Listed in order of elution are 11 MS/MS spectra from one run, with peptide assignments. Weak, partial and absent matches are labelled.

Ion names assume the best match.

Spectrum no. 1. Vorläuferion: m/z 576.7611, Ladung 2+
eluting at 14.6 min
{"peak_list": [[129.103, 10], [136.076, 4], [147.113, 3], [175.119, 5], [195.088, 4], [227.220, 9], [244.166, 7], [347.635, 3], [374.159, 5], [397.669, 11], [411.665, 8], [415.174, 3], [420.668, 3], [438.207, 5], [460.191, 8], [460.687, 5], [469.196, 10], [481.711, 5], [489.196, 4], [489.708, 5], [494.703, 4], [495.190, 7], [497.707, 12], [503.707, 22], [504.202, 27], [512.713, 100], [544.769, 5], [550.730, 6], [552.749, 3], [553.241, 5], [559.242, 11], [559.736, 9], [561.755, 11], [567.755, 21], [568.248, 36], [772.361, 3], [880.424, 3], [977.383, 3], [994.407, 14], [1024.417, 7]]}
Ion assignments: none made
Peptide candidates: none found

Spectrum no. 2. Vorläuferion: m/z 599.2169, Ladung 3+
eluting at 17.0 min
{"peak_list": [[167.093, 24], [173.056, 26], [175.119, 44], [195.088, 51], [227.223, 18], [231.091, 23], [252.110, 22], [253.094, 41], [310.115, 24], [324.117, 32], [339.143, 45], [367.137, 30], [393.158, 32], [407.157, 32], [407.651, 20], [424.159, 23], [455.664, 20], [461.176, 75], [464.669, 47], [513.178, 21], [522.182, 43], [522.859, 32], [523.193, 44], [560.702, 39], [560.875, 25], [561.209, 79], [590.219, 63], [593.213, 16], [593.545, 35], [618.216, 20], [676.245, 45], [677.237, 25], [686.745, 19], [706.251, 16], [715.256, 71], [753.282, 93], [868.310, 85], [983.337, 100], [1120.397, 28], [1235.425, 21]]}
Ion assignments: none made
Peptide candidates: no peptide assigned

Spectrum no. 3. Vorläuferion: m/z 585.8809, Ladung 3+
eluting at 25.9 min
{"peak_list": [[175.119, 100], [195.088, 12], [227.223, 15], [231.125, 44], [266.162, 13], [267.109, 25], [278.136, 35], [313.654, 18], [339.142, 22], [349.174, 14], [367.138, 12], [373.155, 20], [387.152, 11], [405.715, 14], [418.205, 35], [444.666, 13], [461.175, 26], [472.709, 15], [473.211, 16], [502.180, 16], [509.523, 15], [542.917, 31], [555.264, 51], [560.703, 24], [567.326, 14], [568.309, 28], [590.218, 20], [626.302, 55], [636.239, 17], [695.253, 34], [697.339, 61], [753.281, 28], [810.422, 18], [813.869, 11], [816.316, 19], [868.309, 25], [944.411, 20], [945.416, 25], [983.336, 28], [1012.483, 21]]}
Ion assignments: none made
Peptide candidates: no peptide assigned
Part of the spectrum fits: KHEAFESDLAAHQDR, 3+, precursor 585.28. Ions: y1 175.119, b2 266.162, y3 418.205, y4 555.264, y5 626.302, y6 697.339, y7 810.422, b8 944.411, y9 1012.483

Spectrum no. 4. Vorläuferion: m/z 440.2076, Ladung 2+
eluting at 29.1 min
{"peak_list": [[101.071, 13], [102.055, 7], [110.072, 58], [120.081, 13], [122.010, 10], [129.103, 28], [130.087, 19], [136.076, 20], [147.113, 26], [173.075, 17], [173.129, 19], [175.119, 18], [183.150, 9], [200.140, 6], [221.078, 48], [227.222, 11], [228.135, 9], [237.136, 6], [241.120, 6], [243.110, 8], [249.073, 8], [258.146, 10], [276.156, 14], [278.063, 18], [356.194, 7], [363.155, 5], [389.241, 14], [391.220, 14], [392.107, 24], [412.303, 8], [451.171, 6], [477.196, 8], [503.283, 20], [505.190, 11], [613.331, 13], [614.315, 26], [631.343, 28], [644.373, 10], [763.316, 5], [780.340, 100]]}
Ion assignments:
y6: 780.340
a2: 221.078
y5: 631.343
y1-H2O: 129.103
y5-NH3: 614.315
y1: 147.113
internal-C[+45.9877]QN: 392.107
y4: 503.283
y1-NH3: 130.087
internal-C[+45.9877]Q: 278.063
y2: 276.156
y3: 389.241
Imm-Q: 101.071
y5-H2O: 613.331
internal-C[+45.9877]QNL: 505.190
y2-H2O: 258.146
internal-NL: 228.135
b2: 249.073
internal-QN: 243.110
internal-QNL: 356.194
Imm-E: 102.055
internal-NL-CO: 200.140
y6-NH3: 763.316
Peptide candidates:
#1 VC[+45.9877]QNLEK	0.90
Species: Danio rerio

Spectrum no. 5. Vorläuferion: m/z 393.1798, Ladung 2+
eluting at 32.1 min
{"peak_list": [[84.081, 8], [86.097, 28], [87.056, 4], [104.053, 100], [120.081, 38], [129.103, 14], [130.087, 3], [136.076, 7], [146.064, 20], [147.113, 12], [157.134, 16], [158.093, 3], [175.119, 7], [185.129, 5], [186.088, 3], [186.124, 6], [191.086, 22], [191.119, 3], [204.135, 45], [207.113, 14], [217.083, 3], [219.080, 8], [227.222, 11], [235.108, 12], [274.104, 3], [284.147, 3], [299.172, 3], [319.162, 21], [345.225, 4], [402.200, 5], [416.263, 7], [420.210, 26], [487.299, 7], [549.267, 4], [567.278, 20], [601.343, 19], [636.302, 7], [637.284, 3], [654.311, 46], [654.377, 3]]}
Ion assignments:
Imm-M: 104.053
y6: 654.311
y2: 204.135
Imm-F: 120.081
y4: 420.210
a2: 191.086
y3: 319.162
y5: 567.278
y1-H2O: 129.103
internal-SF-CO: 207.113
internal-SF: 235.108
y1: 147.113
Imm-K-NH3: 84.081
b2: 219.080
y6-H2O: 636.302
y2-H2O: 186.124
y4-H2O: 402.200
y5-H2O: 549.267
y1-NH3: 130.087
internal-TD: 217.083
internal-TDG: 274.104
y6-NH3: 637.284
y5++: 284.147
Peptide candidates:
#1 MSFTDGK	0.98
Mass error: +3.2 ppm
Bonds covered: 6 of 6
Species: Danio rerio

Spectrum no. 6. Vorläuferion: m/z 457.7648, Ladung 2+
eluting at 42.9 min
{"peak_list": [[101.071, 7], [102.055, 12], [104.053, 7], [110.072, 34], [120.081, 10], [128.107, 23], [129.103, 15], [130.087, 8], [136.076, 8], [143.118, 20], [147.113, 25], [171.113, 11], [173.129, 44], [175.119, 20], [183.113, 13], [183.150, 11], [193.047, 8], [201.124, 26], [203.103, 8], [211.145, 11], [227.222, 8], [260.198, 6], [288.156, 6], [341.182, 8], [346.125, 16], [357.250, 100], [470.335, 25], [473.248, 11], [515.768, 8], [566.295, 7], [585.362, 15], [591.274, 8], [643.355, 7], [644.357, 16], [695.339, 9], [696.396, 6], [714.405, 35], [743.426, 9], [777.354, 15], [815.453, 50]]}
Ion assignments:
y3: 357.250
y7: 815.453
a2: 173.129
y6: 714.405
b2: 201.124
y1: 147.113
y4: 470.335
internal-TED: 346.125
y5: 585.362
y1-H2O: 129.103
b2-H2O: 183.113
Imm-E: 102.055
internal-IP: 211.145
internal-IP-CO: 183.150
y1-NH3: 130.087
y6-H2O: 696.396
y2: 260.198
Peptide candidates:
#1 VTEDIPLK	0.99
Mass error: +3.3 ppm
Bonds covered: 7 of 7
Species: Danio rerio

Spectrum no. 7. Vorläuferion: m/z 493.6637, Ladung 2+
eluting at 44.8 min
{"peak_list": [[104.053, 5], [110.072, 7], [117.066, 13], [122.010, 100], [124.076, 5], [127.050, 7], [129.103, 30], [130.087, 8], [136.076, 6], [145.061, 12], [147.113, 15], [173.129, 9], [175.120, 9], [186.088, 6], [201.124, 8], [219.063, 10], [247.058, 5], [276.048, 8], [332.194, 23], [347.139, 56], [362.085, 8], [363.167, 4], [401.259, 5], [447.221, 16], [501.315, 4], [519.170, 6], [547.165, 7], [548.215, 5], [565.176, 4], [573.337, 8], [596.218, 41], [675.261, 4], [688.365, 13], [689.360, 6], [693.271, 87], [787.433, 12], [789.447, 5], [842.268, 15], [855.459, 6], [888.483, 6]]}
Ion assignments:
y7: 693.271
y7++: 347.139
y6: 596.218
y1-H2O: 129.103
y4: 332.194
y5: 447.221
y1: 147.113
y8: 842.268
a2: 117.066
b2: 145.061
internal-C[+45.9877]P-CO: 219.063
y1-NH3: 130.087
y2-NH3: 201.124
b3-H2O: 276.048
internal-PC[+45.9877]D: 362.085
internal-PC[+45.9877]DGGA: 547.165
b2-H2O: 127.050
internal-GGA: 186.088
internal-C[+45.9877]P: 247.058
y7-H2O: 675.261
Peptide candidates:
#1 GSC[+45.9877]PC[+45.9877]DGGAK	0.90
Species: Danio rerio

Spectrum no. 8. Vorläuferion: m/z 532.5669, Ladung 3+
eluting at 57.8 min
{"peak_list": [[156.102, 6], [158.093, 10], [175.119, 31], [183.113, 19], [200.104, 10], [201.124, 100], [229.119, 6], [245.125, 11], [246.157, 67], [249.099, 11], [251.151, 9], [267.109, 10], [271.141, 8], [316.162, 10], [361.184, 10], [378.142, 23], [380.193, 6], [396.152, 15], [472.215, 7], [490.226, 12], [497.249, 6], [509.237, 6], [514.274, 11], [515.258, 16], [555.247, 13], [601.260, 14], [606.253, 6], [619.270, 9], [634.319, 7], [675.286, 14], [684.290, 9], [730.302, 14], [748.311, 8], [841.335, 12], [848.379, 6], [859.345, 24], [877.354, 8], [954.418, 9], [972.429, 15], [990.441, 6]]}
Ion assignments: none made
Peptide candidates: no confident match

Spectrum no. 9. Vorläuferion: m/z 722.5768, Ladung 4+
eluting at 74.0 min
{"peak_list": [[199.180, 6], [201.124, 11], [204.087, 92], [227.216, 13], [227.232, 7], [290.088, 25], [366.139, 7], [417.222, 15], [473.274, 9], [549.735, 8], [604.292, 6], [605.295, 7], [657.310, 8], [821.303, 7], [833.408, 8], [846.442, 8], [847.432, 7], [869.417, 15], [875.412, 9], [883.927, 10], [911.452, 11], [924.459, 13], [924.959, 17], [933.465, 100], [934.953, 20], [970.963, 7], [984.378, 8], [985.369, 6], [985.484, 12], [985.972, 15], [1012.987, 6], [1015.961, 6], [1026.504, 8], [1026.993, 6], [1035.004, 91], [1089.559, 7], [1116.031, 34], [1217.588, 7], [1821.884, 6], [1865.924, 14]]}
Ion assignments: none made
Peptide candidates: not identified

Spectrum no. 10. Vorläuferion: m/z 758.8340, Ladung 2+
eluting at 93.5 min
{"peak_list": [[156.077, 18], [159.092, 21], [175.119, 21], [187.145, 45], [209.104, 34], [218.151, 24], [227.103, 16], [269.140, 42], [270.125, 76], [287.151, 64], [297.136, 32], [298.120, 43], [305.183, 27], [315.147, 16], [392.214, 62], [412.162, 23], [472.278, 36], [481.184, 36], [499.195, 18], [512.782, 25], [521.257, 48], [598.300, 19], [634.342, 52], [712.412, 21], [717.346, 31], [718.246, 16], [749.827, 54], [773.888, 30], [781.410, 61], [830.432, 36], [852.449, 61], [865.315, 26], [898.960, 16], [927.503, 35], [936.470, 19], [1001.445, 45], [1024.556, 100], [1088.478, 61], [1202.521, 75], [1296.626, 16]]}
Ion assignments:
y11: 1202.521
a2: 287.151
y4: 392.214
y8: 852.449
y10: 1088.478
y7: 781.410
p-H2O++: 749.827
y6: 634.342
y5: 521.257
y9: 1001.445
b2-NH3: 298.120
b2-H2O: 297.136
y3: 305.183
b7-H2O: 865.315
y2: 218.151
b3-NH3: 412.162
Imm-W: 159.092
b4-NH3: 499.195
b6-H2O: 718.246
b2: 315.147
Peptide candidates:
#1 QWNSC[+45.9877]AFLESSAK	0.90
Species: Danio rerio

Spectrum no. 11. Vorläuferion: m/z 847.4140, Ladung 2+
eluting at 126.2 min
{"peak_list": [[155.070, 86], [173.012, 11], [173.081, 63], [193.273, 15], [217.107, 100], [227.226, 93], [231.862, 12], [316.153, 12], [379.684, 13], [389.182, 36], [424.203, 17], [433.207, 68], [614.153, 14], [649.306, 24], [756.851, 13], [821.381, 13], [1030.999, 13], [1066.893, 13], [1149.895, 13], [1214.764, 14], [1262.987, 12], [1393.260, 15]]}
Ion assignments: none made
Peptide candidates: unknown

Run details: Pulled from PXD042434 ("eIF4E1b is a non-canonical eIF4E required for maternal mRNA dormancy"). Organism: Danio rerio. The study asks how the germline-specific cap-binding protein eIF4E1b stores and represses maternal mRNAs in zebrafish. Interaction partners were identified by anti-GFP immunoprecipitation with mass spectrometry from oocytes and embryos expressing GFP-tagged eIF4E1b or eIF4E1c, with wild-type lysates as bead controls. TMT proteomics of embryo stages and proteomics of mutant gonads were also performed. The peptides result from digestion with trypsin. Fragmented using HCD.